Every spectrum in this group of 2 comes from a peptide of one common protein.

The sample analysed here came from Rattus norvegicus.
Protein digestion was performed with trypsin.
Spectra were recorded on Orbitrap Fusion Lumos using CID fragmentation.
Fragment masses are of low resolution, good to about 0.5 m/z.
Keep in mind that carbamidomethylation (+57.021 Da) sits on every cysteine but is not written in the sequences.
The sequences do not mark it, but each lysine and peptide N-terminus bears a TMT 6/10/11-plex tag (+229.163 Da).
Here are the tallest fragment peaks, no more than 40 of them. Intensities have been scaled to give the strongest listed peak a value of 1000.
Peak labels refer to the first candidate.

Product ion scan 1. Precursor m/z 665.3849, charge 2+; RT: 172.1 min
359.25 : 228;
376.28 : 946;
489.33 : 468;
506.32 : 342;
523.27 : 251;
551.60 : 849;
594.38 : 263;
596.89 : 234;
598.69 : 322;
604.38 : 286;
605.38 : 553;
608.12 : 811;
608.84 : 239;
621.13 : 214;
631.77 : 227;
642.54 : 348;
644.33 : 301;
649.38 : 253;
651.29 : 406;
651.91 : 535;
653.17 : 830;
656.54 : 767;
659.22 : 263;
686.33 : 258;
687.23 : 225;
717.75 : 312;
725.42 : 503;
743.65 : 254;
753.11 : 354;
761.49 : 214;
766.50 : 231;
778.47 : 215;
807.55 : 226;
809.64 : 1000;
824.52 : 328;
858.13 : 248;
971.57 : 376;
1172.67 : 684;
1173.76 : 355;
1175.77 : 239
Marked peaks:
y1	376.28
y2	523.27
y3	594.38
y4	725.42
y5	824.52
y6	971.57
b1	359.25
b2	506.32
b3	605.38
b5 or y5-NH3	807.55
parent-H2O++	656.54
Putative IDs:
1. EFVMAFK (prob. 99%)

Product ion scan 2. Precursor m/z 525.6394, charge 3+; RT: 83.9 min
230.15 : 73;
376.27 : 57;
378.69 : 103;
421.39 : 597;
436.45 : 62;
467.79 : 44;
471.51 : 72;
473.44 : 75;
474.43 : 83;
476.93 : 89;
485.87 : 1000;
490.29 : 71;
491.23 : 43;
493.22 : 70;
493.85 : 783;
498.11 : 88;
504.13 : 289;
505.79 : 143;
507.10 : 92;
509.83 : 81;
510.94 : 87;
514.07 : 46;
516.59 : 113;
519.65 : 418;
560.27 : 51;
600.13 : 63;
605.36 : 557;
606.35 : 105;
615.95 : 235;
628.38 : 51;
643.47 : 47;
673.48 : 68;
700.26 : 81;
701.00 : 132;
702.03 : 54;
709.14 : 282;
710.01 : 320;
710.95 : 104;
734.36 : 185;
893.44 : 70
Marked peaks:
y5++	421.39
y6++	485.87
y8++	600.13
b2	490.29
b3	605.36
b4	734.36
b5++	436.45
b8++	701.00
y6-H2O++	476.93
parent-H2O+++	519.65
b3 isotope	606.35
Putative IDs:
1. FIDEHATKR (prob. 98%)

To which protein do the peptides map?
Protein disulfide-isomerase A4 (Pdia4, P38659).

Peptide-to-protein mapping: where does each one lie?
EFVMAFK (498-504), FIDEHATKR (628-636).

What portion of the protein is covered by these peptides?
That is 16 of 643 residues, so 2%.